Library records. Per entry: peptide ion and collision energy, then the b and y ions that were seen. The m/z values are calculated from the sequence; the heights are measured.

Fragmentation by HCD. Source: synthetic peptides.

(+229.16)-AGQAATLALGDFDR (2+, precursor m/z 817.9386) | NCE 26
175.12|91 (y1)
290.15|4 (y2)
301.21|29 (b1)
358.23|11 (b2)
437.21|100 (y3)
486.29|23 (b3)
552.24|3 (y4)
557.32|23 (b4)
609.26|12 (y5)
628.36|20 (b5)
722.35|10 (y6)
729.41|19 (b6)
793.38|15 (y7)
842.49|26 (b7)
906.47|10 (y8)
913.53|33 (b8)
1007.52|12 (y9)
1026.61|22 (b9)
1078.55|17 (y10)
1083.64|7 (b10)
1149.59|18 (y11)
1198.66|61 (b11)
1277.65|4 (y12)
1334.67|20 (y13)
1345.73|3 (b12)
1460.76|43 (b13)

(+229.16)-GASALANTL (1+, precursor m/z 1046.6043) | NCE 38
233.15|1 (y2)
287.19|15 (b1)
358.23|24 (b2)
445.26|60 (b3)
516.30|100 (b4)
629.38|53 (b5)
700.42|22 (b6)
814.46|14 (b7)
915.51|2 (b8)

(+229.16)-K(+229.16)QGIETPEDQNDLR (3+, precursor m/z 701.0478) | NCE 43
175.12|35 (y1)
288.20|100 (y2)
294.22|5 (b1^2)
358.25|12 (b2^2)
386.76|26 (b3^2)
403.23|3 (y3)
443.30|16 (b4^2)
507.82|40 (b5^2)
517.27|2 (y4)
558.34|21 (b6^2)
587.43|8 (b1)
645.33|29 (y5)
671.39|5 (b8^2)
715.49|3 (b2)
728.91|11 (b9^2)
760.36|9 (y6)
772.51|8 (b3)
885.59|3 (b4)
889.40|5 (y7)
986.45|13 (y8)
1014.63|6 (b5)
1115.68|2 (b6)
1216.54|3 (y10)
1386.65|2 (y12)

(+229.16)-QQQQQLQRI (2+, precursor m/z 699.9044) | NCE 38
132.10|2 (y1)
288.20|17 (y2)
358.23|100 (b1)
416.26|24 (y3)
486.29|61 (b2)
529.35|18 (y4)
614.35|65 (b3)
634.36|44 (b8^2)
657.40|16 (y5)
742.40|62 (b4)
785.46|20 (y6)
870.46|77 (b5)
913.52|26 (y7)
983.55|37 (b6)
1041.58|52 (y8)
1111.61|19 (b7)

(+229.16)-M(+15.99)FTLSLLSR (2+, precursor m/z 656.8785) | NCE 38
175.12|100 (y1)
262.15|15 (y2)
375.24|8 (y3)
377.21|20 (b1)
488.32|8 (y4)
524.27|4 (b2)
575.35|14 (y5)
688.44|36 (y6)
738.41|6 (b4)
789.48|17 (y7)
825.44|15 (b5)
936.55|30 (y8)
938.52|10 (b6)
1051.61|3 (b7)
1138.64|2 (b8)

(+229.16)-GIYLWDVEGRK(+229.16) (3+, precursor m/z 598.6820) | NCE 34
287.19|3 (b1)
295.20|32 (y3^2)
359.72|2 (y4^2)
376.28|7 (y1)
400.28|6 (b2)
409.26|100 (y5^2)
466.77|2 (y6^2)
559.81|2 (y7^2)
563.34|8 (b3)
616.35|2 (y8^2)
676.42|12 (b4)
697.89|4 (y9^2)
709.89|2 (b10^2)
754.43|1 (y10^2)
862.50|1 (b5)
977.53|17 (b6)
1205.64|2 (b8)

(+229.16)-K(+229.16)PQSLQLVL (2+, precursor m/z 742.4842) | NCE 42
231.17|4 (y2)
450.29|44 (b4^2)
506.83|45 (b5^2)
570.86|100 (b6^2)
587.43|28 (b1)
627.40|9 (b7^2)
812.54|2 (b3)
899.57|5 (b4)
1012.66|5 (b5)
1140.71|4 (b6)

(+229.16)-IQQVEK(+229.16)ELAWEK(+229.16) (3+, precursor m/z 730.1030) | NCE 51
343.25|100 (b1)
376.28|63 (y1)
471.31|95 (b2)
505.32|37 (y2)
592.87|9 (b6^2)
599.37|84 (b3)
657.40|13 (b7^2)
681.41|2 (y7^2)
691.40|24 (y3)
698.44|31 (b4)
713.94|4 (b8^2)
762.43|16 (y4)
827.48|36 (b5)
842.50|7 (b10^2)
875.52|6 (y5)
1004.56|5 (y6)
1184.74|2 (b6)
1313.78|3 (b7)

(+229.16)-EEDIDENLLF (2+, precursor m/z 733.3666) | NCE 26
166.09|3 (y1)
279.17|22 (y2)
603.28|6 (b3)
716.37|33 (b4)
831.39|29 (b5)
960.44|30 (b6)
1074.48|100 (b7)
1187.56|57 (b8)

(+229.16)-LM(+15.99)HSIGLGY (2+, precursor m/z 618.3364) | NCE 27
182.08|4 (y1)
239.10|13 (y2)
352.19|4 (y3)
357.69|26 (b4^2)
409.21|6 (y4)
414.24|11 (b5^2)
442.75|100 (b6^2)
490.29|6 (b2)
499.29|30 (b7^2)
522.29|4 (y5)
527.80|35 (b8^2)
609.32|19 (y6)
627.35|11 (b3)
714.38|13 (b4)
746.38|1 (y7)
827.46|16 (b5)
884.49|13 (b6)
997.57|4 (b7)
1054.59|2 (b8)

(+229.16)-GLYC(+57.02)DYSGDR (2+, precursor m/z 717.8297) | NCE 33
175.12|100 (y1)
287.19|22 (b1)
290.15|2 (y2)
347.17|5 (y3)
400.28|27 (b2)
434.20|6 (y4)
563.34|16 (b3)
597.26|72 (y5)
712.29|3 (y6)
723.37|6 (b4)
838.40|45 (b5)
872.32|4 (y7)
1001.46|5 (b6)
1035.38|5 (y8)
1088.49|4 (b7)
1145.51|1 (b8)
1148.47|2 (y9)
1260.54|10 (b9)

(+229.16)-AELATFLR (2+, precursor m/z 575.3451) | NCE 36
175.12|100 (y1)
288.20|7 (y2)
301.21|20 (b1)
430.25|39 (b2)
435.27|6 (y3)
536.32|6 (y4)
543.33|32 (b3)
607.36|13 (y5)
614.37|51 (b4)
715.42|91 (b5)
720.44|33 (y6)
849.48|26 (y7)
862.49|52 (b6)
975.57|24 (b7)

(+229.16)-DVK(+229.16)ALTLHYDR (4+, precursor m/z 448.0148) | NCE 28
175.12|21 (y1)
295.64|64 (y4^2)
352.18|7 (y5^2)
401.27|14 (b3^2)
436.78|50 (b4^2)
444.27|14 (b2)
446.28|21 (b8^3)
453.21|79 (y3)
493.33|43 (b5^2)
538.98|14 (b10^3)
543.85|100 (b6^2)
590.27|43 (y4)
600.39|64 (b7^2)

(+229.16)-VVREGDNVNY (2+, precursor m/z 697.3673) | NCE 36
182.08|6 (y1)
296.12|9 (y2)
329.24|12 (b1)
385.74|2 (b5^2)
428.31|13 (b2)
443.25|100 (b6^2)
500.27|49 (b7^2)
549.81|13 (b8^2)
584.41|1 (b3)
606.83|41 (b9^2)
770.47|2 (b5)
885.50|23 (b6)
966.43|4 (y8)
999.54|25 (b7)
1065.50|13 (y9)
1098.61|7 (b8)
1212.65|4 (b9)